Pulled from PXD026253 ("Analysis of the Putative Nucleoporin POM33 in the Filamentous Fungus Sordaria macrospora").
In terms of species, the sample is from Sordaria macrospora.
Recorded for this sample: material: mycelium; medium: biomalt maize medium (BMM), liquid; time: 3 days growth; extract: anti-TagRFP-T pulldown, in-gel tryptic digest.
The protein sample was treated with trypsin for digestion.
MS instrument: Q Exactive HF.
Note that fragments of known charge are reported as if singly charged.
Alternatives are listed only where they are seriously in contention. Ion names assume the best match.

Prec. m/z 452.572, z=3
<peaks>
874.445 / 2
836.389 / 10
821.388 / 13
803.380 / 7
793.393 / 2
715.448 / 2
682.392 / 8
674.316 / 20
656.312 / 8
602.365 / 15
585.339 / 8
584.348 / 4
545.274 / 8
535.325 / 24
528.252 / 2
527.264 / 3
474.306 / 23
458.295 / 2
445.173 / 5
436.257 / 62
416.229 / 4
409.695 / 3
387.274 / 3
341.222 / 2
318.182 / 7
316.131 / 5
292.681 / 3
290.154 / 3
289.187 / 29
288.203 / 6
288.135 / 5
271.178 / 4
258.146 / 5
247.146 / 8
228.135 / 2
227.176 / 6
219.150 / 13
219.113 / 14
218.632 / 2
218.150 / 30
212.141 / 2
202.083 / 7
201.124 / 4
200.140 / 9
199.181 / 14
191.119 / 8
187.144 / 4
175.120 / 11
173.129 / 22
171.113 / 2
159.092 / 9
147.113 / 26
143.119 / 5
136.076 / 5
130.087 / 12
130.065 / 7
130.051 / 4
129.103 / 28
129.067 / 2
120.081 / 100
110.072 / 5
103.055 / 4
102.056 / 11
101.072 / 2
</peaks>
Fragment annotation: 102.056: immonium E, 120.081: immonium F, 129.103: y1-H2O, 130.087: y1-NH3, 147.113: y1, 159.092: immonium W, 191.119: FA-CO internal, 200.140: y2-H2O, 201.124: y2-NH3, 212.141: b2-H2O, 218.150: y2, 218.632: y4²⁺, 219.113: FA internal, 219.150: FV-CO internal, 247.146: FV internal, 271.178: y3-H2O, 288.135: TW internal, 289.187: y3, 316.131: WE internal, 318.182: VFA internal, 416.229: b3, 436.257: y4, 445.173: WEE internal, 527.264: b4-H2O, 528.252: b4-NH3, 535.325: y5, 545.274: b4, 656.312: b5-H2O, 674.316: b5, 682.392: y6, 793.393: a6, 803.380: b6-H2O, 821.388: b6
Assignment: KTWEEFVFAAK [confident, 99%]
Modifications: none | Formula: C66H94N14O17 | Monoisotopic mass: 1354.6921 Da | Explained intensity: 72% | Bond coverage: 8 of 10 | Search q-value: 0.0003 | Source protein: Reverse transcriptase domain-containing protein (SMACR_06591, A0A8S8ZYK5) | Position in protein: 156-166 | Protein's organism: Sordaria macrospora | Neutral mass: 1354.694 Da | Order taken from the database: K1-W3